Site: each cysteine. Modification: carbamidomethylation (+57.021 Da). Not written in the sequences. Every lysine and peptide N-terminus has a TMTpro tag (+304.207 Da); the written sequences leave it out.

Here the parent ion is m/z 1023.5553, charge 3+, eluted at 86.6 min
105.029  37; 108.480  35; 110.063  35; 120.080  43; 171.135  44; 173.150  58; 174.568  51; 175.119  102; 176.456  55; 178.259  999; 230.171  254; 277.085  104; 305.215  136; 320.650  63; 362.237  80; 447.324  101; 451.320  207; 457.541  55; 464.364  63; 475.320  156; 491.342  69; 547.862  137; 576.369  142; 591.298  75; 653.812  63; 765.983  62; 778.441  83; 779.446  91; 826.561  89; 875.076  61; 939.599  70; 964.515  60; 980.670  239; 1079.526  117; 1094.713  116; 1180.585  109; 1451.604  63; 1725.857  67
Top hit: GITW[+15.9949]GEDTLM[+15.9949]EYLENPKK (highly likely)
Calculated monoisotopic mass: 3067.6358 Da | Backbone bonds with an ion: 10 of 17 | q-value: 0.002 | Protein match: Cytochrome c, somatic (Cycs, P62897) | Taxon: Mus musculus
Fragment assignments:
451.320 → y1
980.670 → y3
1094.713 → y4
547.862 → y4^2+
362.237 → b1
475.320 → b2
576.369 → b3
778.441 → b4
964.515 → b6
1079.526 → b7
1180.585 → b8
447.324 → a2
305.215 → tag ion

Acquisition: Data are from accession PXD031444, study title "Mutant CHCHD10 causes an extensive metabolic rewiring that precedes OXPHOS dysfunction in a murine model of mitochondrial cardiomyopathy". The sample comes from Mus musculus. The sample: material: heart. Peptides were produced with trypsin as the protease. These are HCD spectra acquired on Orbitrap Fusion Lumos.